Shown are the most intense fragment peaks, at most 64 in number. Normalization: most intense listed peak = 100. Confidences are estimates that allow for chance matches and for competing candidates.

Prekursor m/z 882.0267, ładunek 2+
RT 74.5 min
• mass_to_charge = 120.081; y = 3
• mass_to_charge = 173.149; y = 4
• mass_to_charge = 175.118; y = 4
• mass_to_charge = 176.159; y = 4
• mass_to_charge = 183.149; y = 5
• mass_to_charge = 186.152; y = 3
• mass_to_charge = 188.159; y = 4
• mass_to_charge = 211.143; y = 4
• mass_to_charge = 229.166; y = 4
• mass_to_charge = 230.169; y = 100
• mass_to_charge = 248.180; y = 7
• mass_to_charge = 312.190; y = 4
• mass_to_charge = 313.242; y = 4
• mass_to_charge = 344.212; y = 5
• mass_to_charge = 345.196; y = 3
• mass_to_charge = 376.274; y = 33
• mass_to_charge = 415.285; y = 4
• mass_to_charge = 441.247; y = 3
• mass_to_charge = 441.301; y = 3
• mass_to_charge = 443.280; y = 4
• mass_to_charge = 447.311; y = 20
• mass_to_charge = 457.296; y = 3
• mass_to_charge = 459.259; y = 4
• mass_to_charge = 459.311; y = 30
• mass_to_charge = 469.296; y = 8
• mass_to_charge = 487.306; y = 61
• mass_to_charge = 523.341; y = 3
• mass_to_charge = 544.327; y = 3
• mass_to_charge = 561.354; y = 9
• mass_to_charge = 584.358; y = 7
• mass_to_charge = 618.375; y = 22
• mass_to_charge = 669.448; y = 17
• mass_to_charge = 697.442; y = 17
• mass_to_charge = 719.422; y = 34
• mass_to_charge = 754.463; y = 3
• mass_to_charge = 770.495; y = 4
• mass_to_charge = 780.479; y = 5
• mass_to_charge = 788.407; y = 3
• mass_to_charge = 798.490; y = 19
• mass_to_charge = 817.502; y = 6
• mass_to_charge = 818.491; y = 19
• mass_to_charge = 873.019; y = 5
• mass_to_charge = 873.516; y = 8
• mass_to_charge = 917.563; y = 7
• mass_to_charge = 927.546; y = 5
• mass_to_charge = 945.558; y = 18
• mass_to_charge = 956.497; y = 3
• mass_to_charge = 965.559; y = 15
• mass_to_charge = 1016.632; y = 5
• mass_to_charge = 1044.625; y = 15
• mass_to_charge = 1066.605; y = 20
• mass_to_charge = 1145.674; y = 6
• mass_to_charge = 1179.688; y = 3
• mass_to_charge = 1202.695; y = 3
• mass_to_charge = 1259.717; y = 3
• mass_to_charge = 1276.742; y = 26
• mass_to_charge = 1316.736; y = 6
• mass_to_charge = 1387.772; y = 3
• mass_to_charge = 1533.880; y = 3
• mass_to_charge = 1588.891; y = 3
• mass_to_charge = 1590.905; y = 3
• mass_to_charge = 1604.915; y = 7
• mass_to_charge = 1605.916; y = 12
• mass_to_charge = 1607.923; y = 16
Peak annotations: 120.081 = immonium F; 183.149 = internal-PI-CO; 211.143 = internal-PI; 230.169 = cleaved tag; 312.190 = internal-PIT; 376.274 = y1; 447.311 = y2; 459.259 = internal-PITF; 459.311 = a2; 469.296 = b2-H2O; 487.306 = b2; 544.327 = y3-NH3; 561.354 = y3; 584.358 = b3; 618.375 = y4; 669.448 = a4; 697.442 = b4; 719.422 = y5; 770.495 = a5; 780.479 = b5-H2O; 798.490 = b5; 817.502 = y11(2+); 818.491 = y6; 873.019 = parent-H2O(2+); 873.516 = parent-NH3(2+); 917.563 = a6; 927.546 = b6-H2O; 945.558 = b6; 965.559 = y7; 1016.632 = a7; 1044.625 = b7; 1066.605 = y8; 1145.674 = b8; 1179.688 = y9; 1202.695 = b9; 1259.717 = y10-NH3; 1276.742 = y10; 1316.736 = b10; 1387.772 = b11
Likeliest peptide: [+42.0106]-SK[+229.1629]PITFVTGNAK[+229.1629]
Probability correct: 99%
Elemental formula: C75[13C]8H137N17[15N]2O22 | Theoretical neutral mass: 1762.0395 Da | Mass error: -0.4 ppm | Explained intensity: 84% | Cleavages seen: 11 of 11

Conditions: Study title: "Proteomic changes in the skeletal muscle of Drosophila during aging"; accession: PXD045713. The sample is from Drosophila melanogaster. Conditions of this sample: run type: fraction series; strain: w1118; material: thorax (skeletal muscle), male; mixed conditions: age 1 week and 8 weeks; fraction: 4. Enzyme: trypsin. Which instrument and fragmentation? Orbitrap Fusion and HCD.